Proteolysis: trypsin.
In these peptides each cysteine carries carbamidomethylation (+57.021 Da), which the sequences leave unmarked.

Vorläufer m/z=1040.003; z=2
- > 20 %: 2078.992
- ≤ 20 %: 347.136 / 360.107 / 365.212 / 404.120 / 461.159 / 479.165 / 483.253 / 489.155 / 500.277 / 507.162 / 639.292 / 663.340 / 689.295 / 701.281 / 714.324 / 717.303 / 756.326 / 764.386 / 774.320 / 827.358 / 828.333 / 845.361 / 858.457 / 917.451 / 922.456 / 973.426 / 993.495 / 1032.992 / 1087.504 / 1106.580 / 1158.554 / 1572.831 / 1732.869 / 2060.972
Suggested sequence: MNTCPLGAGALAGTTYPLDR
Estimated probability: 0.99
Other candidates: n/a
PTMs: only the fixed ones | Chemical formula: C88H143N25O29S2 | Monoisotopic mass: 2077.9925 Da | Share of listed intensity explained: 86% | Cleavages seen: 12 of 19 | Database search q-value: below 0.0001 | Observed mass: 2077.991 Da
Explained peaks:
y4 500.277
y5 663.340
y6 764.386
y8 922.456
y9 993.495
y10 1106.580
y16 1572.831
y17 1732.869
y18^2+ 917.451
b3 347.136
b4 507.162
b6 717.303
b7 774.320
b8 845.361
b10 973.426
y4-17 483.253
b4-18 489.155
b8-18 827.358
b8-17 828.333
prec 2078.992